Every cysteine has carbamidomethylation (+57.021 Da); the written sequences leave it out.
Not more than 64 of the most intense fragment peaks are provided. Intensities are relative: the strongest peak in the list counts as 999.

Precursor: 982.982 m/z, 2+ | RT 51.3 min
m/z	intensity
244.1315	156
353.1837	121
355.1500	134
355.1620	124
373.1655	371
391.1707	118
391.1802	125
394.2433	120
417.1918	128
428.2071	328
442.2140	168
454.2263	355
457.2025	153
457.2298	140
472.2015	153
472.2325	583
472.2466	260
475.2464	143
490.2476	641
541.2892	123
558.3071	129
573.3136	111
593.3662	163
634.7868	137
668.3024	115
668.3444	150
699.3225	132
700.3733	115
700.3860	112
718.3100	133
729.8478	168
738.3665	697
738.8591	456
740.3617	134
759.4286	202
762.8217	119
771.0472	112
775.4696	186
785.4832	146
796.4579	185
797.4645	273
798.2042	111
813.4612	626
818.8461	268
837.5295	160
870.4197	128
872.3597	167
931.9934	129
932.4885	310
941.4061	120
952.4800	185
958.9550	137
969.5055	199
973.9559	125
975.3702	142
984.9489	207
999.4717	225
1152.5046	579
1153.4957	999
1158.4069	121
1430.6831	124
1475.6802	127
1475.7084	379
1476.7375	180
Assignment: TTTSVPLLPNNCPLDVSH
Match confidence: 80%
Observed mass: 1963.949 Da
Annotated peaks: 373.1655 b4-H2O, 391.1802 b4, 457.2025 y4, 472.2325 b5-H2O, 490.2476 b5, 700.3860 b7, 729.8478 y13-NH3^2, 738.3665 y13^2, 813.4612 b8, 941.4061 y8, 1152.5046 y10, 1475.7084 y13

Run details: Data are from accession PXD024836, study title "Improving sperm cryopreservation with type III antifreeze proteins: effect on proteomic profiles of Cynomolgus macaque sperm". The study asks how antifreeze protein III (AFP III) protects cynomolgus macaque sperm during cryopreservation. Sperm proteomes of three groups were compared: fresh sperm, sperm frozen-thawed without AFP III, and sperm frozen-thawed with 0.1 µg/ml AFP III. Conditions of this sample: organism: Macaca fascicularis; material: sperm. For digestion, trypsin was used. Spectrometer: timsTOF Pro.